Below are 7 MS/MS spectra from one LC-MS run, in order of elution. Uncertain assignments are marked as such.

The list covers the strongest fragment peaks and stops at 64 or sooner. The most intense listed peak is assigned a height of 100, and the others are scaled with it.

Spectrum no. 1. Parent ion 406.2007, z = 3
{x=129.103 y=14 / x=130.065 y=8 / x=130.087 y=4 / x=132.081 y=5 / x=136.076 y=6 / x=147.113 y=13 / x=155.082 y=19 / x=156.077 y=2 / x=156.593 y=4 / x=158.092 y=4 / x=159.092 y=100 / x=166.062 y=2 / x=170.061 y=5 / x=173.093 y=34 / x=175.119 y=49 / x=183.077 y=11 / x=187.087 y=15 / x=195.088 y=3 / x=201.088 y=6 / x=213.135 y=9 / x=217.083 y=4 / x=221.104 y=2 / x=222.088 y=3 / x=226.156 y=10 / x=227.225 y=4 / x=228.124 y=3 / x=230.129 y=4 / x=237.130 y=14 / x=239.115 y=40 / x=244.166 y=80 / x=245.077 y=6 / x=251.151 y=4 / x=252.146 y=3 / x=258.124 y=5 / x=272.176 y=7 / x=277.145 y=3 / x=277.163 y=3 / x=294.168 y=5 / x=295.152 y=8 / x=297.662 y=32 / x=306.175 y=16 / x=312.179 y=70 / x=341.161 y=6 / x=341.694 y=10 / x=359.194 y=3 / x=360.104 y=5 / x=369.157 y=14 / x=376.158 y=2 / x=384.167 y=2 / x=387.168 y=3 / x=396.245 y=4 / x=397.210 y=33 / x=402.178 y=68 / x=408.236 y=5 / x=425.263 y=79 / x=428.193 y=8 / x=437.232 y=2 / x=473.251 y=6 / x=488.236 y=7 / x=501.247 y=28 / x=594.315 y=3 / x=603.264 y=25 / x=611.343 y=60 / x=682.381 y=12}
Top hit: THYVIN[Deamidated]EDPK
ID confidence: 0.99
Explained intensity: 31%
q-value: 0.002
Annotated peaks:
{x=129.103 y=14 (y(1)-18) / x=130.065 y=8 (unassigned) / x=130.087 y=4 (y(1)-17) / x=132.081 y=5 (unassigned) / x=136.076 y=6 (Imm-Y) / x=147.113 y=13 (y(1)) / x=155.082 y=19 (unassigned) / x=156.077 y=2 (unassigned) / x=156.593 y=4 (unassigned) / x=158.092 y=4 (unassigned) / x=159.092 y=100 (unassigned) / x=166.062 y=2 (unassigned) / x=170.061 y=5 (unassigned) / x=173.093 y=34 (unassigned) / x=175.119 y=49 (unassigned) / x=183.077 y=11 (unassigned) / x=187.087 y=15 (unassigned) / x=195.088 y=3 (unassigned) / x=201.088 y=6 (unassigned) / x=213.135 y=9 (unassigned) / x=217.083 y=4 (unassigned) / x=221.104 y=2 (b(2)-18) / x=222.088 y=3 (unassigned) / x=226.156 y=10 (y(2)-18) / x=227.225 y=4 (unassigned) / x=228.124 y=3 (unassigned) / x=230.129 y=4 (unassigned) / x=237.130 y=14 (unassigned) / x=239.115 y=40 (b(2)) / x=244.166 y=80 (y(2)) / x=245.077 y=6 (unassigned) / x=251.151 y=4 (unassigned) / x=252.146 y=3 (unassigned) / x=258.124 y=5 (unassigned) / x=272.176 y=7 (unassigned) / x=277.145 y=3 (unassigned) / x=277.163 y=3 (unassigned) / x=294.168 y=5 (unassigned) / x=295.152 y=8 (unassigned) / x=297.662 y=32 (unassigned) / x=306.175 y=16 (unassigned) / x=312.179 y=70 (unassigned) / x=341.161 y=6 (unassigned) / x=341.694 y=10 (unassigned) / x=359.194 y=3 (y(3)) / x=360.104 y=5 (internal N[Deamidated]ED) / x=369.157 y=14 (unassigned) / x=376.158 y=2 (unassigned) / x=384.167 y=2 (b(3)-18) / x=387.168 y=3 (unassigned) / x=396.245 y=4 (unassigned) / x=397.210 y=33 (unassigned) / x=402.178 y=68 (b(3)) / x=408.236 y=5 (unassigned) / x=425.263 y=79 (unassigned) / x=428.193 y=8 (unassigned) / x=437.232 y=2 (unassigned) / x=473.251 y=6 (a(4)) / x=488.236 y=7 (y(4)) / x=501.247 y=28 (b(4)) / x=594.315 y=3 (unassigned) / x=603.264 y=25 (y(5)) / x=611.343 y=60 (unassigned) / x=682.381 y=12 (unassigned)}

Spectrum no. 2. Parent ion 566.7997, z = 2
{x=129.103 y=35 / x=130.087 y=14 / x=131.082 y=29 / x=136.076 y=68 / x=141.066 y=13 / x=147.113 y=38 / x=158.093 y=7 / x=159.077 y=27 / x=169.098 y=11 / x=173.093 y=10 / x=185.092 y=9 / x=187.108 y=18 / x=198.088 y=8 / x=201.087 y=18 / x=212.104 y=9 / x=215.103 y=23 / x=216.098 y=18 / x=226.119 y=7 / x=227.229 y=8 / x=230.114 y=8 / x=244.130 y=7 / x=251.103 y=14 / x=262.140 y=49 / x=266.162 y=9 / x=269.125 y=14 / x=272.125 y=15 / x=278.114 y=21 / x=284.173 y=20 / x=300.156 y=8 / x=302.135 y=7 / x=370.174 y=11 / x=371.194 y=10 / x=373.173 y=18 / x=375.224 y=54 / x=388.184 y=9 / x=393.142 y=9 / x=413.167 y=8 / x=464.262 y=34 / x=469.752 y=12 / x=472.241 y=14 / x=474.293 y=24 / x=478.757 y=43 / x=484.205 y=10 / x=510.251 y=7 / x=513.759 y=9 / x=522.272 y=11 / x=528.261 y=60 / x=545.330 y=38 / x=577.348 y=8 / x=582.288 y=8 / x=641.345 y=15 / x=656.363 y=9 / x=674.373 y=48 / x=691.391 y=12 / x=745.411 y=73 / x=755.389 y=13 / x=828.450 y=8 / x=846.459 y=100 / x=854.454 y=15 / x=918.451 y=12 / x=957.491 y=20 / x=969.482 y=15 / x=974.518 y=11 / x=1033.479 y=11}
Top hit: ASQTAEAVLDK
ID confidence: 0.99
Explained intensity: 63%
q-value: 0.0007
Termini: one end was not made by the enzyme
Annotated peaks:
{x=129.103 y=35 (y(1)-18) / x=130.087 y=14 (y(1)-17) / x=131.082 y=29 (a(2)) / x=136.076 y=68 (unassigned) / x=141.066 y=13 (b(2)-18) / x=147.113 y=38 (y(1)) / x=158.093 y=7 (unassigned) / x=159.077 y=27 (b(2)) / x=169.098 y=11 (unassigned) / x=173.093 y=10 (internal TA) / x=185.092 y=9 (unassigned) / x=187.108 y=18 (unassigned) / x=198.088 y=8 (internal SQ-18) / x=201.087 y=18 (internal AE) / x=212.104 y=9 (internal QT-18) / x=215.103 y=23 (unassigned) / x=216.098 y=18 (internal SQ) / x=226.119 y=7 (unassigned) / x=227.229 y=8 (unassigned) / x=230.114 y=8 (internal QT) / x=244.130 y=7 (y(2)-18) / x=251.103 y=14 (unassigned) / x=262.140 y=49 (y(2)) / x=266.162 y=9 (unassigned) / x=269.125 y=14 (b(3)-18) / x=272.125 y=15 (internal AEA) / x=278.114 y=21 (unassigned) / x=284.173 y=20 (unassigned) / x=300.156 y=8 (internal EAV) / x=302.135 y=7 (internal TAE) / x=370.174 y=11 (b(4)-18) / x=371.194 y=10 (internal AEAV) / x=373.173 y=18 (internal TAEA) / x=375.224 y=54 (y(3)) / x=388.184 y=9 (b(4)) / x=393.142 y=9 (unassigned) / x=413.167 y=8 (unassigned) / x=464.262 y=34 (unassigned) / x=469.752 y=12 (unassigned) / x=472.241 y=14 (unassigned) / x=474.293 y=24 (y(4)) / x=478.757 y=43 (y(9)-18(2+)) / x=484.205 y=10 (unassigned) / x=510.251 y=7 (unassigned) / x=513.759 y=9 (unassigned) / x=522.272 y=11 (y(10)-18(2+)) / x=528.261 y=60 (unassigned) / x=545.330 y=38 (y(5)) / x=577.348 y=8 (unassigned) / x=582.288 y=8 (unassigned) / x=641.345 y=15 (unassigned) / x=656.363 y=9 (y(6)-18) / x=674.373 y=48 (y(6)) / x=691.391 y=12 (unassigned) / x=745.411 y=73 (y(7)) / x=755.389 y=13 (unassigned) / x=828.450 y=8 (y(8)-18) / x=846.459 y=100 (y(8)) / x=854.454 y=15 (unassigned) / x=918.451 y=12 (unassigned) / x=957.491 y=20 (y(9)-17) / x=969.482 y=15 (unassigned) / x=974.518 y=11 (y(9)) / x=1033.479 y=11 (unassigned)}

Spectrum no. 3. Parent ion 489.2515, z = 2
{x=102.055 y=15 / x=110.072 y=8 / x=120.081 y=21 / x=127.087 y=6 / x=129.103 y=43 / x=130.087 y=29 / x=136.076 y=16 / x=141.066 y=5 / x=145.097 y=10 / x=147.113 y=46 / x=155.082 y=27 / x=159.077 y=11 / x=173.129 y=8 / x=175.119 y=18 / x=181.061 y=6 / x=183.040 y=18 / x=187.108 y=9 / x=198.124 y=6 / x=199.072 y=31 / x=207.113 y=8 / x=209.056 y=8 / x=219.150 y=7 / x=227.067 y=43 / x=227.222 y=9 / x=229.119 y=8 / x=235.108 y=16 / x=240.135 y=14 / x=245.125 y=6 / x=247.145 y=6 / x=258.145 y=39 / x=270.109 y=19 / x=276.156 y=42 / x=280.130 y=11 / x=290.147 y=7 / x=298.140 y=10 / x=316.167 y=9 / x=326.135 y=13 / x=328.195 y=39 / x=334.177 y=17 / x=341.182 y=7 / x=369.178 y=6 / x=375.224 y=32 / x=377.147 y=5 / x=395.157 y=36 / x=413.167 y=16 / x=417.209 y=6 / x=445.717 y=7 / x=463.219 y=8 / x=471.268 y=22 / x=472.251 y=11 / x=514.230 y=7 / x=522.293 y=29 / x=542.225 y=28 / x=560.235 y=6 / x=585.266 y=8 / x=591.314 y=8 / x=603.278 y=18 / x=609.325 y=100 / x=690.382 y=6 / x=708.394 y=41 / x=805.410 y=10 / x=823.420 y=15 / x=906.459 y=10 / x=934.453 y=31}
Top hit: AT[Dehydrated]DVSFVEK
ID confidence: 0.90
Explained intensity: 64%
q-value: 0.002
Annotated peaks:
{x=102.055 y=15 (Imm-E) / x=110.072 y=8 (unassigned) / x=120.081 y=21 (Imm-F) / x=127.087 y=6 (a(2)) / x=129.103 y=43 (y(1)-18) / x=130.087 y=29 (y(1)-17) / x=136.076 y=16 (unassigned) / x=141.066 y=5 (unassigned) / x=145.097 y=10 (unassigned) / x=147.113 y=46 (y(1)) / x=155.082 y=27 (b(2)) / x=159.077 y=11 (unassigned) / x=173.129 y=8 (unassigned) / x=175.119 y=18 (unassigned) / x=181.061 y=6 (internal T[Dehydrated]D-18) / x=183.040 y=18 (unassigned) / x=187.108 y=9 (internal VS) / x=198.124 y=6 (unassigned) / x=199.072 y=31 (internal T[Dehydrated]D) / x=207.113 y=8 (internal SF-28) / x=209.056 y=8 (unassigned) / x=219.150 y=7 (internal FV-28) / x=227.067 y=43 (unassigned) / x=227.222 y=9 (unassigned) / x=229.119 y=8 (internal VE) / x=235.108 y=16 (internal SF) / x=240.135 y=14 (unassigned) / x=245.125 y=6 (unassigned) / x=247.145 y=6 (internal FV) / x=258.145 y=39 (y(2)-18) / x=270.109 y=19 (b(3)) / x=276.156 y=42 (y(2)) / x=280.130 y=11 (internal T[Dehydrated]DV-18) / x=290.147 y=7 (unassigned) / x=298.140 y=10 (internal T[Dehydrated]DV) / x=316.167 y=9 (internal VSF-18) / x=326.135 y=13 (unassigned) / x=328.195 y=39 (unassigned) / x=334.177 y=17 (internal VSF) / x=341.182 y=7 (a(4)) / x=369.178 y=6 (b(4)) / x=375.224 y=32 (y(3)) / x=377.147 y=5 (unassigned) / x=395.157 y=36 (unassigned) / x=413.167 y=16 (unassigned) / x=417.209 y=6 (unassigned) / x=445.717 y=7 (unassigned) / x=463.219 y=8 (internal SFVE) / x=471.268 y=22 (unassigned) / x=472.251 y=11 (unassigned) / x=514.230 y=7 (unassigned) / x=522.293 y=29 (y(4)) / x=542.225 y=28 (unassigned) / x=560.235 y=6 (unassigned) / x=585.266 y=8 (b(6)-18) / x=591.314 y=8 (y(5)-18) / x=603.278 y=18 (b(6)) / x=609.325 y=100 (y(5)) / x=690.382 y=6 (y(6)-18) / x=708.394 y=41 (y(6)) / x=805.410 y=10 (y(7)-18) / x=823.420 y=15 (y(7)) / x=906.459 y=10 (y(8)) / x=934.453 y=31 (unassigned)}

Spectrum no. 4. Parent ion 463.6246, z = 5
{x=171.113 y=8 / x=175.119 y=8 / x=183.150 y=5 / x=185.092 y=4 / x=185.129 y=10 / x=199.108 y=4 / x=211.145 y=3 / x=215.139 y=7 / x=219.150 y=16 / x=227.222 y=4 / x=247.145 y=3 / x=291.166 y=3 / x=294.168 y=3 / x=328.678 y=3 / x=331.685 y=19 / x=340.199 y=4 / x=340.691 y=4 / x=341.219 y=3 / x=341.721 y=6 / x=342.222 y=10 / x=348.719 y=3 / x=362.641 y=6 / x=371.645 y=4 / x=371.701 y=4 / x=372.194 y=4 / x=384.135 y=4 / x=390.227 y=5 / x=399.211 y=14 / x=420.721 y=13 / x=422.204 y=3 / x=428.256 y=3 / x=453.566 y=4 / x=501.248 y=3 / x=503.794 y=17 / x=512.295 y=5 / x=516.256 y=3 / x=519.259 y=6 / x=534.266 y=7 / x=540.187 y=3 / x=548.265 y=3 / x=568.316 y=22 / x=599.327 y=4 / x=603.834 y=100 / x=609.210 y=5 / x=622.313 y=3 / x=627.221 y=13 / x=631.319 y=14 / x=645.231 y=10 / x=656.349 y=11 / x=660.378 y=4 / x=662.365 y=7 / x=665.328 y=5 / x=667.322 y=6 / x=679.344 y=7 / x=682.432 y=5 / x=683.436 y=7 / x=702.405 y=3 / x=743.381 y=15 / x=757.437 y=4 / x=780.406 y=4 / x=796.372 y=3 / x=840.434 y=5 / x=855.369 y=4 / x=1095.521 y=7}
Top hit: MDHSSSPLTPPPS[Dehydrated]ASPSGSLSHR
ID confidence: 0.50
Competing matches: MDHSSSPLTPPPSAS[Dehydrated]PSGSLSHR (0.40)
Annotated peaks, taking the likeliest candidate:
{x=171.113 y=8 (unassigned) / x=175.119 y=8 (y(1)) / x=183.150 y=5 (unassigned) / x=185.092 y=4 (unassigned) / x=185.129 y=10 (unassigned) / x=199.108 y=4 (unassigned) / x=211.145 y=3 (unassigned) / x=215.139 y=7 (unassigned) / x=219.150 y=16 (unassigned) / x=227.222 y=4 (unassigned) / x=247.145 y=3 (unassigned) / x=291.166 y=3 (y(5)-18(2+)) / x=294.168 y=3 (y(2)-18) / x=328.678 y=3 (y(6)(2+)) / x=331.685 y=19 (unassigned) / x=340.199 y=4 (unassigned) / x=340.691 y=4 (unassigned) / x=341.219 y=3 (unassigned) / x=341.721 y=6 (unassigned) / x=342.222 y=10 (unassigned) / x=348.719 y=3 (unassigned) / x=362.641 y=6 (b(7)-18(2+)) / x=371.645 y=4 (b(7)(2+)) / x=371.701 y=4 (unassigned) / x=372.194 y=4 (y(7)(2+)) / x=384.135 y=4 (b(3)) / x=390.227 y=5 (unassigned) / x=399.211 y=14 (y(3)) / x=420.721 y=13 (y(8)(2+)) / x=422.204 y=3 (internal PPS[Dehydrated]AS) / x=428.256 y=3 (unassigned) / x=453.566 y=4 (y(14)(3+)) / x=501.248 y=3 (unassigned) / x=503.794 y=17 (unassigned) / x=512.295 y=5 (y(4)) / x=516.256 y=3 (unassigned) / x=519.259 y=6 (internal PPPS[Dehydrated]AS) / x=534.266 y=7 (y(11)(2+)) / x=540.187 y=3 (b(5)-18) / x=548.265 y=3 (unassigned) / x=568.316 y=22 (unassigned) / x=599.327 y=4 (y(5)) / x=603.834 y=100 (unassigned) / x=609.210 y=5 (unassigned) / x=622.313 y=3 (y(13)-18(2+)) / x=627.221 y=13 (b(6)-18) / x=631.319 y=14 (y(13)(2+)) / x=645.231 y=10 (b(6)) / x=656.349 y=11 (y(6)) / x=660.378 y=4 (unassigned) / x=662.365 y=7 (unassigned) / x=665.328 y=5 (unassigned) / x=667.322 y=6 (unassigned) / x=679.344 y=7 (unassigned) / x=682.432 y=5 (unassigned) / x=683.436 y=7 (unassigned) / x=702.405 y=3 (unassigned) / x=743.381 y=15 (y(7)) / x=757.437 y=4 (unassigned) / x=780.406 y=4 (unassigned) / x=796.372 y=3 (unassigned) / x=840.434 y=5 (y(8)) / x=855.369 y=4 (b(8)) / x=1095.521 y=7 (unassigned)}

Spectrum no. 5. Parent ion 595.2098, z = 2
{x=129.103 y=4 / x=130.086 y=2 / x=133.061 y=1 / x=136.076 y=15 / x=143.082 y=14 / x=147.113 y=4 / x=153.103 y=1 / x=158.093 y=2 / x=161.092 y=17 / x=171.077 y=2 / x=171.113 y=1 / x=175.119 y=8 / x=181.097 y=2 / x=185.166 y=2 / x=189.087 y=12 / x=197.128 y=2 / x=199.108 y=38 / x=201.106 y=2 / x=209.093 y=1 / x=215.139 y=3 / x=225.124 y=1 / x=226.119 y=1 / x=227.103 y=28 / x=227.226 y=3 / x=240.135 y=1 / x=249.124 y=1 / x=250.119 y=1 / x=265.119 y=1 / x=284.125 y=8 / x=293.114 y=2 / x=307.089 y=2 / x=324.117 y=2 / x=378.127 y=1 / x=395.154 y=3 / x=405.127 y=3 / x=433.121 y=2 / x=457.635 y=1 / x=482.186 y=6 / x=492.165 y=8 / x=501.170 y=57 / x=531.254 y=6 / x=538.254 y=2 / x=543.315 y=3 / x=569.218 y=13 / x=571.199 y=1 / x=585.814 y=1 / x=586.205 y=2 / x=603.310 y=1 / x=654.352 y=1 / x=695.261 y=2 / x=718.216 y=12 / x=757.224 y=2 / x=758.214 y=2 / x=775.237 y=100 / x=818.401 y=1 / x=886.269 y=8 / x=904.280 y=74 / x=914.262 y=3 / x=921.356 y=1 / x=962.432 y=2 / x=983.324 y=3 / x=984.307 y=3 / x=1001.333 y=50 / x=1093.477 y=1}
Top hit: STPEGC[+45.9877]SSAC[+45.9877]R
ID confidence: 0.90
Annotated peaks:
{x=129.103 y=4 (unassigned) / x=130.086 y=2 (unassigned) / x=133.061 y=1 (unassigned) / x=136.076 y=15 (unassigned) / x=143.082 y=14 (unassigned) / x=147.113 y=4 (unassigned) / x=153.103 y=1 (unassigned) / x=158.093 y=2 (y(1)-17) / x=161.092 y=17 (a(2)) / x=171.077 y=2 (b(2)-18) / x=171.113 y=1 (internal TP-28) / x=175.119 y=8 (y(1)) / x=181.097 y=2 (internal TP-18) / x=185.166 y=2 (unassigned) / x=189.087 y=12 (b(2)) / x=197.128 y=2 (unassigned) / x=199.108 y=38 (internal TP) / x=201.106 y=2 (unassigned) / x=209.093 y=1 (internal PE-18) / x=215.139 y=3 (unassigned) / x=225.124 y=1 (unassigned) / x=226.119 y=1 (unassigned) / x=227.103 y=28 (internal PE) / x=227.226 y=3 (unassigned) / x=240.135 y=1 (unassigned) / x=249.124 y=1 (unassigned) / x=250.119 y=1 (unassigned) / x=265.119 y=1 (unassigned) / x=284.125 y=8 (internal PEG) / x=293.114 y=2 (unassigned) / x=307.089 y=2 (y(2)-17) / x=324.117 y=2 (y(2)) / x=378.127 y=1 (y(3)-17) / x=395.154 y=3 (y(3)) / x=405.127 y=3 (unassigned) / x=433.121 y=2 (internal PEGC[+45.9877]) / x=457.635 y=1 (unassigned) / x=482.186 y=6 (y(4)) / x=492.165 y=8 (y(9)-18(2+)) / x=501.170 y=57 (y(9)(2+)) / x=531.254 y=6 (unassigned) / x=538.254 y=2 (unassigned) / x=543.315 y=3 (unassigned) / x=569.218 y=13 (y(5)) / x=571.199 y=1 (unassigned) / x=585.814 y=1 (unassigned) / x=586.205 y=2 (precursor-18(2+)) / x=603.310 y=1 (unassigned) / x=654.352 y=1 (unassigned) / x=695.261 y=2 (unassigned) / x=718.216 y=12 (y(6)) / x=757.224 y=2 (y(7)-18) / x=758.214 y=2 (y(7)-17) / x=775.237 y=100 (y(7)) / x=818.401 y=1 (unassigned) / x=886.269 y=8 (y(8)-18) / x=904.280 y=74 (y(8)) / x=914.262 y=3 (unassigned) / x=921.356 y=1 (unassigned) / x=962.432 y=2 (unassigned) / x=983.324 y=3 (y(9)-18) / x=984.307 y=3 (y(9)-17) / x=1001.333 y=50 (y(9)) / x=1093.477 y=1 (unassigned)}

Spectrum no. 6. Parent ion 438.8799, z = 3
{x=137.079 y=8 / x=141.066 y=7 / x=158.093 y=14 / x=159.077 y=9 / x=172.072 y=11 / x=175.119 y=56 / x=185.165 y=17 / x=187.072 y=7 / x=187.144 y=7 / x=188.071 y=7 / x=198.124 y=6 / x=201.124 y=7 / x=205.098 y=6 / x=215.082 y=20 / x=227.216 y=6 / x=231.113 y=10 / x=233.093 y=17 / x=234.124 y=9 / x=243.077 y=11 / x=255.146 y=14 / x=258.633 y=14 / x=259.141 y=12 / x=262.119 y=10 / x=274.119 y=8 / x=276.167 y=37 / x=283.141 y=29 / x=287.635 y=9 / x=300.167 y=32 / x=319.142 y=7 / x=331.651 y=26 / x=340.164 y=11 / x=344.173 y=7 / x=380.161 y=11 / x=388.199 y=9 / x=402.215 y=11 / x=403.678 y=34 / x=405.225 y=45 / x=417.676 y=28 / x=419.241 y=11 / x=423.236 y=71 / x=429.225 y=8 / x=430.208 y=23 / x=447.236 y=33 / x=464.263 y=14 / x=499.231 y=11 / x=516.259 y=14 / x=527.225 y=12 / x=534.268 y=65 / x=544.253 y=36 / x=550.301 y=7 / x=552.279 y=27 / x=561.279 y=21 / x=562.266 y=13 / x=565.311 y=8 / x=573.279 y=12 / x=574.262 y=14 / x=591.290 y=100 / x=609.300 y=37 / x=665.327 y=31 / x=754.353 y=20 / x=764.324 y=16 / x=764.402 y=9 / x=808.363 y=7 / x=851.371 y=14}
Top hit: unknown

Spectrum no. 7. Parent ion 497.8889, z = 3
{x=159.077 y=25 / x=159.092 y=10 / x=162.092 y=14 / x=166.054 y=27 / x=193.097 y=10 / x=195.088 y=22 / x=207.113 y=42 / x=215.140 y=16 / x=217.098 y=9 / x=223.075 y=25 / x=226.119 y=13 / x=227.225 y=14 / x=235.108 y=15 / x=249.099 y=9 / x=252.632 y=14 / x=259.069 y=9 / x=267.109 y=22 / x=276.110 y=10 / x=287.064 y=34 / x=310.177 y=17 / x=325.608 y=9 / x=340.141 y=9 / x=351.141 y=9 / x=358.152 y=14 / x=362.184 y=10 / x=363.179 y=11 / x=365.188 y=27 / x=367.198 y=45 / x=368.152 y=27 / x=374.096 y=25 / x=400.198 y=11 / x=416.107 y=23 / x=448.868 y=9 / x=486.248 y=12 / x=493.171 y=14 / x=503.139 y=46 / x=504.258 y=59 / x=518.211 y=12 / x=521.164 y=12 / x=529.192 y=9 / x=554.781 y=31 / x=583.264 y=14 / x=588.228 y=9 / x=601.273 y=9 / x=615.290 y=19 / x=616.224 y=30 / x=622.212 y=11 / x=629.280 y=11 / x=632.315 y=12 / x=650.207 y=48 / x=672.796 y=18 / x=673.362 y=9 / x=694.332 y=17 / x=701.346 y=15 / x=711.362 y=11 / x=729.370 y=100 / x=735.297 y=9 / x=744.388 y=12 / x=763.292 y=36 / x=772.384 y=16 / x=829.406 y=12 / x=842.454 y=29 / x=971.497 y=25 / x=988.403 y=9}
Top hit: FSC[+45.9877]HELPQHGYK
ID confidence: 0.90
Annotated peaks:
{x=159.077 y=25 (unassigned) / x=159.092 y=10 (unassigned) / x=162.092 y=14 (unassigned) / x=166.054 y=27 (unassigned) / x=193.097 y=10 (unassigned) / x=195.088 y=22 (internal HG) / x=207.113 y=42 (a(2)) / x=215.140 y=16 (unassigned) / x=217.098 y=9 (b(2)-18) / x=223.075 y=25 (unassigned) / x=226.119 y=13 (internal PQ) / x=227.225 y=14 (unassigned) / x=235.108 y=15 (b(2)) / x=249.099 y=9 (internal HE-18) / x=252.632 y=14 (y(4)(2+)) / x=259.069 y=9 (internal C[+45.9877]H-28) / x=267.109 y=22 (internal HE) / x=276.110 y=10 (unassigned) / x=287.064 y=34 (internal C[+45.9877]H) / x=310.177 y=17 (y(2)) / x=325.608 y=9 (b(5)(2+)) / x=340.141 y=9 (unassigned) / x=351.141 y=9 (unassigned) / x=358.152 y=14 (internal HGY) / x=362.184 y=10 (unassigned) / x=363.179 y=11 (internal PQH) / x=365.188 y=27 (y(6)(2+)) / x=367.198 y=45 (y(3)) / x=368.152 y=27 (unassigned) / x=374.096 y=25 (internal SC[+45.9877]H) / x=400.198 y=11 (unassigned) / x=416.107 y=23 (internal C[+45.9877]HE) / x=448.868 y=9 (y(11)(3+)) / x=486.248 y=12 (y(8)(2+)) / x=493.171 y=14 (a(4)) / x=503.139 y=46 (internal SC[+45.9877]HE) / x=504.258 y=59 (y(4)) / x=518.211 y=12 (unassigned) / x=521.164 y=12 (b(4)) / x=529.192 y=9 (internal C[+45.9877]HEL) / x=554.781 y=31 (y(9)(2+)) / x=583.264 y=14 (internal PQHGY) / x=588.228 y=9 (unassigned) / x=601.273 y=9 (unassigned) / x=615.290 y=19 (y(5)-17) / x=616.224 y=30 (unassigned) / x=622.212 y=11 (a(5)) / x=629.280 y=11 (y(10)(2+)) / x=632.315 y=12 (y(5)) / x=650.207 y=48 (b(5)) / x=672.796 y=18 (y(11)(2+)) / x=673.362 y=9 (unassigned) / x=694.332 y=17 (unassigned) / x=701.346 y=15 (unassigned) / x=711.362 y=11 (unassigned) / x=729.370 y=100 (y(6)) / x=735.297 y=9 (a(6)) / x=744.388 y=12 (unassigned) / x=763.292 y=36 (b(6)) / x=772.384 y=16 (unassigned) / x=829.406 y=12 (unassigned) / x=842.454 y=29 (y(7)) / x=971.497 y=25 (y(8)) / x=988.403 y=9 (b(8))}

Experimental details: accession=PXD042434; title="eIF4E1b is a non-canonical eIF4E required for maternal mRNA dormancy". The biological material was derived from Danio rerio. The peptides come from proteins digested with trypsin. Fragmentation type: HCD.